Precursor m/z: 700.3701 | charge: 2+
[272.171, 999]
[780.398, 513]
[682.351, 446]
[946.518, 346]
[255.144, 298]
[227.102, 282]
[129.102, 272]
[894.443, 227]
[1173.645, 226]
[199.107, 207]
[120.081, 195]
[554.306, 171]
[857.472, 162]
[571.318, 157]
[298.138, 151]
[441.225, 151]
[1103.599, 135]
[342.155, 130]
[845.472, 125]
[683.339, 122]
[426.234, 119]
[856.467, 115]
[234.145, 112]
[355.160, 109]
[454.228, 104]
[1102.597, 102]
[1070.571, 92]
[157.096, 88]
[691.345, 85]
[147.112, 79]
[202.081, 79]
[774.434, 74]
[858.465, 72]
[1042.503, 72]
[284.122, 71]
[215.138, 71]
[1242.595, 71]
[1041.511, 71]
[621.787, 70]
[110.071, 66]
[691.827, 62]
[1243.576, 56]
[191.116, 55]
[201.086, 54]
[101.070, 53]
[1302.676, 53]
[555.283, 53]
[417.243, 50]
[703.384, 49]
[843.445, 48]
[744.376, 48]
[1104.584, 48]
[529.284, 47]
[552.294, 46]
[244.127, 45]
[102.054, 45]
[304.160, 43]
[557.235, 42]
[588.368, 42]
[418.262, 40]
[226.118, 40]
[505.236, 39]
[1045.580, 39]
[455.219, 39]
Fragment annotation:
y1: 147.11
y2: 234.15
y4: 418.26
y6: 588.37
y8: 774.43
y9: 845.47
y10: 946.52
y11: 1045.58
y12: 1102.60
y13: 1173.65
y14: 1302.68
b2: 227.10
b3: 298.14
b4: 355.16
b5: 454.23
y1-H2O: 129.10
a2: 199.11
a5: 426.23
internal TAA-H2O: 226.12
internal TAA: 244.13
imm. E: 102.05
y12 M+1: 1103.60
Match: PEAGVTAADVAAISK (confident, 99%)
Monoisotopic mass: 1398.7355 Da
Mass error: -7.0 ppm
Matched intensity: 34%
Bonds covered: 11 of 14
Peptide ends: one end was not made by the enzyme
Order taken from the database: A8-D9, V10-A11, A12-I13

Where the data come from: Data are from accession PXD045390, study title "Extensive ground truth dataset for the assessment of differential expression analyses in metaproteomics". Digestion of the proteins employed trypsin. The measurements used Orbitrap Exploris 480 as the mass spectrometer and HCD for fragmentation.